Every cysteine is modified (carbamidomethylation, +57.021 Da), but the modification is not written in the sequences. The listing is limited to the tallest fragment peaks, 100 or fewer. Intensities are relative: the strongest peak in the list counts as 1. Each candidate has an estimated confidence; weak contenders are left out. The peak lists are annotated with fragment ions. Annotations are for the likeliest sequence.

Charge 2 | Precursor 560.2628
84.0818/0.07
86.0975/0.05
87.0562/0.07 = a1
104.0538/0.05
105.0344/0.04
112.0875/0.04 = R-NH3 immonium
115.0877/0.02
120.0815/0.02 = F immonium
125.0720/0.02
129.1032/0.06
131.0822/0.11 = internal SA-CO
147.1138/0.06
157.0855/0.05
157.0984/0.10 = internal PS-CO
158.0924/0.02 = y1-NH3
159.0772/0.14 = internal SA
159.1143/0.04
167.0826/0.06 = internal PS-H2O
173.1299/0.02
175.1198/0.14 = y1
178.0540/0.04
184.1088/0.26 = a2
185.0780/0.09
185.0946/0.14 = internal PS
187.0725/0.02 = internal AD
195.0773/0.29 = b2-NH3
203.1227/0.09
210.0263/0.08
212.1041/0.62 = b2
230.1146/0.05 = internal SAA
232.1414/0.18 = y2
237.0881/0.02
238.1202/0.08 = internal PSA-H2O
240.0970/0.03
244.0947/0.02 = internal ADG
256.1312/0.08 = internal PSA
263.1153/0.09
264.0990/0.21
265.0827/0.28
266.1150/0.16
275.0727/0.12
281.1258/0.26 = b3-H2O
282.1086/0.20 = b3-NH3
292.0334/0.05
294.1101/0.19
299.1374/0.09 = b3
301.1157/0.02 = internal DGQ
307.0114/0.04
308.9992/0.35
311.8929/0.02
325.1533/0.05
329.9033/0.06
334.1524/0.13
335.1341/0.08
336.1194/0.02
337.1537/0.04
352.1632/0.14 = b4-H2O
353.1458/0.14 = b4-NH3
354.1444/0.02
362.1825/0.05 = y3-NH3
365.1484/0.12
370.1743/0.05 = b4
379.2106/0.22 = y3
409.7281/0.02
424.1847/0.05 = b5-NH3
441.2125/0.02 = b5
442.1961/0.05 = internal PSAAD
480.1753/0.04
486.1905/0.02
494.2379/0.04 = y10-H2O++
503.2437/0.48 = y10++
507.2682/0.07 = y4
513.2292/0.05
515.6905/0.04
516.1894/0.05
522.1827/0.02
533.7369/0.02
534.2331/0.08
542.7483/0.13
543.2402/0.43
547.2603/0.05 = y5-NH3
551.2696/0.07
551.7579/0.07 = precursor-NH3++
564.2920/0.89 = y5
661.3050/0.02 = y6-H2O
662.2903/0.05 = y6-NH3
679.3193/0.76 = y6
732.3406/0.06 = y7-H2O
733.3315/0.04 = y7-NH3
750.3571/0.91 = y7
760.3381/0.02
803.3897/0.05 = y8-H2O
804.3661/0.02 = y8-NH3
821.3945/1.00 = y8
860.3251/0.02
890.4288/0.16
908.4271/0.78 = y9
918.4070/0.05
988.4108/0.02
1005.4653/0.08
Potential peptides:
1. NPSAADGQFGR | almost certain, 99%
Formula: C46H70N16O17
Intensity explained: 68%
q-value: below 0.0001
Neutral mass: 1118.511 Da

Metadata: Digestion protease: trypsin. The mass spectrometer was Q Exactive.